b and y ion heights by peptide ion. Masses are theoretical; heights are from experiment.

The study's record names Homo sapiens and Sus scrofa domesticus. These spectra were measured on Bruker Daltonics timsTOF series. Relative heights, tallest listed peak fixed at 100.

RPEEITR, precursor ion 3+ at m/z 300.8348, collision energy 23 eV
195.129 19 y3++
254.161 62 b2
276.167 64 y2
383.204 91 b3
389.251 100 y3
512.246 57 b4
518.293 43 y4
647.336 17 y5

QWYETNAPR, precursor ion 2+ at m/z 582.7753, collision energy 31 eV
315.145 16 b2
457.252 35 y4
478.208 40 b3
558.299 52 y5
687.342 100 y6
850.405 73 y7
1036.485 29 y8

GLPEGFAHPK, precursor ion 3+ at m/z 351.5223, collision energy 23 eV
381.224 32 y3
441.727 59 y8++
452.262 31 y4
599.330 31 y5
656.352 52 y6
785.394 100 y7